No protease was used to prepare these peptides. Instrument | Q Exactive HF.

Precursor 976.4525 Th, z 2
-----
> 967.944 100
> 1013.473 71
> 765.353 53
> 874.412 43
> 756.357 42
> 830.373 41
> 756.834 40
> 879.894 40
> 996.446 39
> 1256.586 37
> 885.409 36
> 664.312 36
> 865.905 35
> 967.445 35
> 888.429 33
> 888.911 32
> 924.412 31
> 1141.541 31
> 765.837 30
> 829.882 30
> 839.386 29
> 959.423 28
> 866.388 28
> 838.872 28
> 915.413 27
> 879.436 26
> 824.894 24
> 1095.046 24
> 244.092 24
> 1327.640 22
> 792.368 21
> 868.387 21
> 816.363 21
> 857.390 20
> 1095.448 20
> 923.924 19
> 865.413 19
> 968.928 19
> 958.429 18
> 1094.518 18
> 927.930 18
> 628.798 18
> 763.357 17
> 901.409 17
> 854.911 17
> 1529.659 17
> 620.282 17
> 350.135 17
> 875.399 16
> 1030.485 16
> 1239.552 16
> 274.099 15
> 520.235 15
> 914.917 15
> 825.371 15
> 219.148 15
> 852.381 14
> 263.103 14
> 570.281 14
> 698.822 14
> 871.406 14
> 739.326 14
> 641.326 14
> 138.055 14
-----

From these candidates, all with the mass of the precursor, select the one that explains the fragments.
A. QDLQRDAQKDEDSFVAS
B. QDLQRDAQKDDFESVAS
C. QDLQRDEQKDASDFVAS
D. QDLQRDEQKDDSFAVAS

Answer: C (QDLQRDEQKDASDFVAS).

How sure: 0.99
Peak annotations:
ion	m/z
y15++	854.911
b2	244.092
b5	641.326
b6	756.357
b7	885.409
b8	1013.473
b9	1141.541
b10	1256.586
b10++	628.798
b11	1327.640
b11++	664.312
b13	1529.659
b13++	765.353
b14++	838.872
b15++	888.429
b16++	923.924
y5-H2O	520.235
b6-NH3	739.326
b7-NH3	868.387
b8-NH3	996.446
b10-NH3	1239.552
b10-NH3++	620.282
b12-H2O++	698.822
b13-NH3++	756.834
b14-H2O++	829.882
b14-NH3++	830.373
b15-NH3++	879.894
b16-H2O++	914.917
b16-NH3++	915.413
parent-H2O++	967.445
parent-NH3++	967.944
internal DF	263.103
internal SDF	350.135